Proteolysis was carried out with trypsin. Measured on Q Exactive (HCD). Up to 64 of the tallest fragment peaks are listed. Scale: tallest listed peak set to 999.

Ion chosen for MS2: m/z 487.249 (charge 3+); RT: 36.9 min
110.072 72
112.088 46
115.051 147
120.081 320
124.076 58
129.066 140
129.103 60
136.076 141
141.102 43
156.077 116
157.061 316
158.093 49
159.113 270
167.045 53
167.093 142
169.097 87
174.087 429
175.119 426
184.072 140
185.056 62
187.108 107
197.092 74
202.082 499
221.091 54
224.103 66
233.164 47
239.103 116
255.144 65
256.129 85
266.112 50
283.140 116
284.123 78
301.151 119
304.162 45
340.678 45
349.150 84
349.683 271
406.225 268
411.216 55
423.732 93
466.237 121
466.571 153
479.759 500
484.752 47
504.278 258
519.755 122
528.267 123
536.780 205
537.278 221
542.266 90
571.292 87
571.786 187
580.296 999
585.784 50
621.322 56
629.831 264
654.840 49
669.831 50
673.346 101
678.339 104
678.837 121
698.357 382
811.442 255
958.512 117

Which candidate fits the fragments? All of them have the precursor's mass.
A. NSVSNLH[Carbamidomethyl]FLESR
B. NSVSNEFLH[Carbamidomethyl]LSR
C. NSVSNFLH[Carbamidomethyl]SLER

C. Totals of matched b and y ions: 10 for A, 9 for B and 15 for C.

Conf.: 90%
Peaks accounted for: imm H (110.072); imm R-NH3 (112.088); imm F (120.081); y1-NH3 (158.093); internal-SV-CO (159.113); internal-SV-H2O (169.097); a2 (174.087); y1 (175.119); b2-H2O (184.072); b2-NH3 (185.056); internal-SV (187.108); b2 (202.082); b3-H2O (283.140); b3-NH3 (284.123); b3 (301.151); y2 (304.162); y5-H2O²⁺ (340.678); internal-SNF (349.150); y5²⁺ (349.683); y6²⁺ (406.225); y7²⁺ (479.759); y4 (504.278); y8-NH3²⁺ (528.267); y8²⁺ (536.780); y8²⁺ iso1 (537.278); y9-H2O²⁺ (571.292); y9-NH3²⁺ (571.786); y9²⁺ (580.296); y10-NH3²⁺ (621.322); y10²⁺ (629.831); y11²⁺ (673.346); y5 (698.357); y6 (811.442); y7 (958.512)